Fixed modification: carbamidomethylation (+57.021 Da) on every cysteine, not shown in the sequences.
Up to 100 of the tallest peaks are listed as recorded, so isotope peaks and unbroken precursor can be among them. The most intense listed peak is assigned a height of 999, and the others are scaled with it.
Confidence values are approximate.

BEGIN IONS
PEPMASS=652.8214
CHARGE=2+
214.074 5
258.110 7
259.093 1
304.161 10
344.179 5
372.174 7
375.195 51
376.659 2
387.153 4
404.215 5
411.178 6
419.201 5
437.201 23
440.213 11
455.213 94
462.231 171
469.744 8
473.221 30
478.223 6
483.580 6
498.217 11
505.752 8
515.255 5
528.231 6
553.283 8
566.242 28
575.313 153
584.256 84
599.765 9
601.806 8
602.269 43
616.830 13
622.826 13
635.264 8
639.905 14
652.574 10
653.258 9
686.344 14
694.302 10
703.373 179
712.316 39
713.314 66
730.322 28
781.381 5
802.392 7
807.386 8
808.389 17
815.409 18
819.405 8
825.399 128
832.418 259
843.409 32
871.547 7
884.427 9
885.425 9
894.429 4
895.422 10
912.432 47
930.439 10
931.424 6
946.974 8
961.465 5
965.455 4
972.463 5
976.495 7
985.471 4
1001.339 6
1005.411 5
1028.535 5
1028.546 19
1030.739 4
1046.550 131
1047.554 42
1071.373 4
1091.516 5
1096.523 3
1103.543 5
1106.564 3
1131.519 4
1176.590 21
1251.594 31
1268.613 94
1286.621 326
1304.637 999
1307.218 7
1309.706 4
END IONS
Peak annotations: 258.110 = internal EQ, 259.093 = b2, 304.161 = y2, 344.179 = internal EK[hydroxyisobutyryl], 375.195 = y3, 455.213 = b3-18, 462.231 = y4, 473.221 = b3, 515.255 = y8-17^2, 575.313 = y5, 584.256 = b4-18, 602.269 = b4, 686.344 = y6-17, 703.373 = y6, 712.316 = b5-18, 730.322 = b5, 815.409 = a6, 825.399 = b6-18, 832.418 = y7, 843.409 = b6, 912.432 = b7-18, 930.439 = b7, 1028.546 = y8-18, 1046.550 = y8, 1047.554 = y8 M+1, 1304.637 = precursor
Putative IDs:
1. EEK[hydroxyisobutyryl]EQLSAER, high
Modifications: hydroxyisobutyrylation on K3 | Elemental formula: C53H89N15O23 | Mass error: +2.0 ppm | Backbone bonds with an ion: 7 of 9 | Residues the ladder does not order: E9-R10

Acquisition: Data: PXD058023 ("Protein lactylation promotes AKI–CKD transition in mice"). The sample under study is from Mus musculus. The sample: material: kidney. The proteins were cleaved with trypsin. Note that the instrument was timsTOF Pro. Fragments with a clear isotope pattern were recalculated as singly charged ions.